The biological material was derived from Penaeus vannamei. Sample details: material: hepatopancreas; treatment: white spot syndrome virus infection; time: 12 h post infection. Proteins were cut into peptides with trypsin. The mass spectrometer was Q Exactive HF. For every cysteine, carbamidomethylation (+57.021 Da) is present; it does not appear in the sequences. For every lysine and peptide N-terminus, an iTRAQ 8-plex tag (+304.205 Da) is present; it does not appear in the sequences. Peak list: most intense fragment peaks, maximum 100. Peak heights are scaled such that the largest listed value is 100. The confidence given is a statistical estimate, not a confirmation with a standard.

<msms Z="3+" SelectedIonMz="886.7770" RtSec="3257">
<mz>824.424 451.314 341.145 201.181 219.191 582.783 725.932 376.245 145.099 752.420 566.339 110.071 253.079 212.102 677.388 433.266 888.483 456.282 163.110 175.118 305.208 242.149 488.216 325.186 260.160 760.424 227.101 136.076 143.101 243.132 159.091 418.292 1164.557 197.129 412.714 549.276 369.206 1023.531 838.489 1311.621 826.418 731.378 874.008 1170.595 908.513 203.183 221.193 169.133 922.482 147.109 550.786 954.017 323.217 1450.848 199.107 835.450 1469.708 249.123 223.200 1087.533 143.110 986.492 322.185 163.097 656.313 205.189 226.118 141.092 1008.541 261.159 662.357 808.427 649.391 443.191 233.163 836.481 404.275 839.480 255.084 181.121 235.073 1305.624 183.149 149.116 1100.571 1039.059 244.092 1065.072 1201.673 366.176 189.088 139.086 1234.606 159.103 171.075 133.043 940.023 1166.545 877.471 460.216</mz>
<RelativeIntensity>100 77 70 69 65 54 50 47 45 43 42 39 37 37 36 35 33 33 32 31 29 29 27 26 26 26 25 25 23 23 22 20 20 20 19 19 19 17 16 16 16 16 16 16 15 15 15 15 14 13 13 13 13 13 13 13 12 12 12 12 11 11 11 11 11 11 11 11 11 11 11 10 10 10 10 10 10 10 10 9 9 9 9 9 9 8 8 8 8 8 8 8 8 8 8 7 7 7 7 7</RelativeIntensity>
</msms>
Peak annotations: y1 = 451.314; y2 = 566.339; y3 = 752.420; y5 = 986.492; y6 = 1087.533; y7 = 1234.606; b1 = 376.245; b2 = 433.266; b4 = 677.388; b5 = 824.424; b8 = 1164.557; b9 = 1311.621; y4-CH4SO = 835.450; y5-CH4SO = 922.482; y6-CH4SO = 1023.531; y7-CH4SO = 1170.595; b5-CH4SO = 760.424; a4 = 649.391; internal-PNE = 341.145; immonium W = 159.091; tag ion = 305.208
What it could be:
  AGPFM(+15.99)PNEFLFTSM(+15.99)WDK (confidence 0.99)
Modifications: oxidation on M5 and oxidation on M14
Chemical formula: C109[13C]14H180N26[15N]2O33S2
Calculated mass: 2657.3119 Da
Mass error: -1.0 ppm
Order not shown by the fragments: P3-F4, P6-E8, S13-M14